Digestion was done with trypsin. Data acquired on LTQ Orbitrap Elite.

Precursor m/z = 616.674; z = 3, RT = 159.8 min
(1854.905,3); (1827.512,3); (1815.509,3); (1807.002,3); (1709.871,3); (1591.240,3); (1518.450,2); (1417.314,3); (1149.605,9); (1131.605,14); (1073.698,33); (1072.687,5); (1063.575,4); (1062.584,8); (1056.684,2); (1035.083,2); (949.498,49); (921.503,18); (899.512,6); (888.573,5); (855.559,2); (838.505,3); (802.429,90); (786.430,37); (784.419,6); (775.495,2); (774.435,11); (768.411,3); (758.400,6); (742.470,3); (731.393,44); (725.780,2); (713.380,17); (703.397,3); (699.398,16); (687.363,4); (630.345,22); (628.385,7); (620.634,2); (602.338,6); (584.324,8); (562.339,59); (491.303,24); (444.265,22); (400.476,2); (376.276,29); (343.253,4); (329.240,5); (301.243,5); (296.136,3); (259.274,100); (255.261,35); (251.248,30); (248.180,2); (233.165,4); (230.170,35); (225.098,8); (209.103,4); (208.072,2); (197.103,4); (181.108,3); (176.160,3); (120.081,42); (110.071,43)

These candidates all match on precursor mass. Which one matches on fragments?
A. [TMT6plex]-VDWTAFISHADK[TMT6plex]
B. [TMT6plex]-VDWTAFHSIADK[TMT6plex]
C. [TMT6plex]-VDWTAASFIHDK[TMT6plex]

[TMT6plex]-VDWTAFISHADK[TMT6plex] (A).

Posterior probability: 99%
Marked peaks: 110.071 [H immonium], 120.081 [F immonium], 181.108 [int. HA-CO], 197.103 [int. SH-CO], 209.103 [int. HA], 225.098 [int. SH], 230.170 [tag ion], 296.136 [int. SHA], 301.243 [a1], 329.240 [b1], 376.276 [y1], 444.265 [b2], 491.303 [y2], 562.339 [y3], 630.345 [b3], 699.398 [y4], 703.397 [a4], 713.380 [b4-H2O], 731.393 [b4], 774.435 [a5], 784.419 [b5-H2O], 786.430 [y5], 802.429 [b5], 899.512 [y6], 921.503 [a6], 949.498 [b6], 1062.584 [b7], 1131.605 [b8-H2O], 1149.605 [b8]